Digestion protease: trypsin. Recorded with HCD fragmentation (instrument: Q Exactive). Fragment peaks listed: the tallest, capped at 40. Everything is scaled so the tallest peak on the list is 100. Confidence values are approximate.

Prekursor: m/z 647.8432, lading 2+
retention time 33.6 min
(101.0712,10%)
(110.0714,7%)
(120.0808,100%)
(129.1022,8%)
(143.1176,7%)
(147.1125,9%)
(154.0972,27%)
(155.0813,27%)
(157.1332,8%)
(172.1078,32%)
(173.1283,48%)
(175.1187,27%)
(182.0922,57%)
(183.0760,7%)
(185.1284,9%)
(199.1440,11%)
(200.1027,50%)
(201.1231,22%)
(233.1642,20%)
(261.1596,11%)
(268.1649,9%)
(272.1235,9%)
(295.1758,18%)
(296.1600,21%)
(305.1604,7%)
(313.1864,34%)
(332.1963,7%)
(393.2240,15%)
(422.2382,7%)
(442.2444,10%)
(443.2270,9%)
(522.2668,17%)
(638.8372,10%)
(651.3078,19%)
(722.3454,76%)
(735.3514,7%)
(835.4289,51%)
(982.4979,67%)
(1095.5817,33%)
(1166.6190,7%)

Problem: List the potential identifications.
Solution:
1. QAIFIAEEAFR, probability 99%

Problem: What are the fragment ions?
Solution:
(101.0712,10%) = a1
(110.0714,7%) = ?
(120.0808,100%) = imm(F)
(129.1022,8%) = ?
(143.1176,7%) = ?
(147.1125,9%) = ?
(154.0972,27%) = ?
(155.0813,27%) = ?
(157.1332,8%) = int. AI-CO
(172.1078,32%) = a2
(173.1283,48%) = ?
(175.1187,27%) = y1
(182.0922,57%) = b2-H2O
(183.0760,7%) = b2-NH3
(185.1284,9%) = int. AI
(199.1440,11%) = ?
(200.1027,50%) = b2
(201.1231,22%) = ?
(233.1642,20%) = int. IF-CO
(261.1596,11%) = int. IF
(268.1649,9%) = ?
(272.1235,9%) = ?
(295.1758,18%) = b3-H2O
(296.1600,21%) = b3-NH3
(305.1604,7%) = y2-NH3
(313.1864,34%) = b3
(332.1963,7%) = int. AIF
(393.2240,15%) = y3
(422.2382,7%) = ?
(442.2444,10%) = b4-H2O
(443.2270,9%) = b4-NH3
(522.2668,17%) = y4
(638.8372,10%) = precursor-H2O^2
(651.3078,19%) = y5
(722.3454,76%) = y6
(735.3514,7%) = ?
(835.4289,51%) = y7
(982.4979,67%) = y8
(1095.5817,33%) = y9
(1166.6190,7%) = y10

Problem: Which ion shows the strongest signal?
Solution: The ion imm(F) accounts for m/z 120.0808: the immonium ion of phenylalanine.